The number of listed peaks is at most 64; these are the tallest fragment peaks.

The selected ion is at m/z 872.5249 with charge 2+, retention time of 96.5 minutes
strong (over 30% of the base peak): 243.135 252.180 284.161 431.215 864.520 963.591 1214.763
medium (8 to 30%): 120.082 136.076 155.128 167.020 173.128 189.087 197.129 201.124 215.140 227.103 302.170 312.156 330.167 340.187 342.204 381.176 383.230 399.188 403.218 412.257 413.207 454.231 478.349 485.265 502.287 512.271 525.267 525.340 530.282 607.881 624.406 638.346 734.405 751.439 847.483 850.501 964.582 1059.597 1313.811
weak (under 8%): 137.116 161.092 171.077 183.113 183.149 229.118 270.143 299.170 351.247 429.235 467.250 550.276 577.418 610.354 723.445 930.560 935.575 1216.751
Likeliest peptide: TSLEVPEINALLLVPK(+8.01)
Confidence in the match: 99%
Runners-up: none in contention
Modified residues: a heavy SILAC label on K16 | Elemental formula: C74[13C]6H138N16[15N]2O24 | Calculated monoisotopic mass: 1743.0273 Da | Intensity explained: 67% | Bonds covered: 8 of 15 | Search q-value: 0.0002 | Protein's organism: Homo sapiens | Residues whose order the peaks leave open: T1-S2, P6-L11
Assignments:
mz,ion
137.116,y1-H2O+
155.128,y1+
161.092,a2+
171.077,b2-H2O+
173.128,int(SL-CO)
183.113,int(SL-H2O)
189.087,b2+
197.129,int(VP)
201.124,int(SL)
215.140,int(LE-CO)
227.103,int(PE)
229.118,int(EV)
243.135,int(LE)
252.180,y2+
284.161,b3-H2O+
299.170,int(INA)
302.170,b3+
312.156,int(SLE-H2O)
330.167,int(SLE)
340.187,int(PEI)
342.204,int(LEV)
351.247,y3+
403.218,a4+
412.257,int(INAL)
413.207,b4-H2O+
429.235,int(SLEV)
431.215,b4+
454.231,int(PEIN)
502.287,a5+
512.271,b5-H2O+
525.267,int(PEINA)
530.282,b5+
577.418,y5+
607.881,y11++
1214.763,y11+
1313.811,y12+

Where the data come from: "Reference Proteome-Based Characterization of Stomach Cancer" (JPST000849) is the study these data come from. Sample organism: Homo sapiens. Conditions of this sample: strain: SNU-16; material: cells; health: stomach cancer; fraction: fraction 6. Protein cleavage by trypsin. Acquired on Q Exactive with HCD.